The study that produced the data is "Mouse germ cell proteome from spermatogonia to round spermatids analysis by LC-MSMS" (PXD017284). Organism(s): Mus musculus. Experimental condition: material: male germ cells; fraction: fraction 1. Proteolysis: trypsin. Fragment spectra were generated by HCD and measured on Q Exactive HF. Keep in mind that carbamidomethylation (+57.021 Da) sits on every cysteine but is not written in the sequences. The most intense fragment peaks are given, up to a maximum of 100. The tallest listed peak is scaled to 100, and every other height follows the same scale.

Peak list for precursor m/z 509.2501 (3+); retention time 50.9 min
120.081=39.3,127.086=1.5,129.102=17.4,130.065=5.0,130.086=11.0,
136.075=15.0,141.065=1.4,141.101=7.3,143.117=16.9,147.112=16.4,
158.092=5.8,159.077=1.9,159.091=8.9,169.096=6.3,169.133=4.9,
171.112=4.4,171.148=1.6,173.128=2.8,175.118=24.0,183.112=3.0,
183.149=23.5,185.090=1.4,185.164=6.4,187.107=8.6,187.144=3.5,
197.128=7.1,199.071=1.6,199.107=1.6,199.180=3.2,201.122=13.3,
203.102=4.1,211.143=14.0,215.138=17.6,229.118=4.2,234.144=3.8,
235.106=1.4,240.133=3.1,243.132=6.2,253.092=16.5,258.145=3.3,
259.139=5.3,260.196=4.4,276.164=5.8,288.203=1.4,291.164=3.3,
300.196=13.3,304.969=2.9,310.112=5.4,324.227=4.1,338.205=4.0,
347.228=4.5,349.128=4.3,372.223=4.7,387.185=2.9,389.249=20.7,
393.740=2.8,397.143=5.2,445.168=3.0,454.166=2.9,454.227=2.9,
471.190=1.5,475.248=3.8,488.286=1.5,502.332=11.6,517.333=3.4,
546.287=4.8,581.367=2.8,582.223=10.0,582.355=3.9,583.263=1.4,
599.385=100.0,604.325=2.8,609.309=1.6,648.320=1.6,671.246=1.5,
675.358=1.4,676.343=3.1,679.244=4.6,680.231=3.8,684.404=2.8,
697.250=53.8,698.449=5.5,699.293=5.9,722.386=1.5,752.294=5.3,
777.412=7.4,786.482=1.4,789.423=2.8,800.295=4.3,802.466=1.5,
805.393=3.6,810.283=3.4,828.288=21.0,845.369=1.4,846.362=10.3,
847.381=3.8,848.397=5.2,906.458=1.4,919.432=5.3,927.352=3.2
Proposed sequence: DHGSGQDMVPILTR [0.99]
Mods: none | Formula: C63H104N20O22S | Monoisotopic mass: 1524.7355 Da | Precursor error: -4.6 ppm | Matched intensity: 54% | Observed mass: 1524.728 Da | Order taken from the database: D1-H2
Matched peaks: {"175.118": "y1", "276.164": "y2", "389.249": "y3", "502.332": "y4", "599.385": "y5", "300.196": "y5++", "698.449": "y6", "253.092": "b2", "310.112": "b3", "397.143": "b4", "454.166": "b5", "582.223": "b6", "697.250": "b7", "349.128": "b7++", "828.288": "b8", "927.352": "b9", "158.092": "y1-NH3", "259.139": "y2-NH3", "372.223": "y3-NH3", "581.367": "y5-H2O", "582.355": "y5-NH3", "679.244": "b7-H2O", "810.283": "b8-H2O", "800.295": "a8", "169.133": "internal VP-CO", "183.149": "internal PI-CO", "187.144": "internal LT-CO", "197.128": "internal VP", "211.143": "internal PI", "215.138": "internal LT", "324.227": "internal PIL"}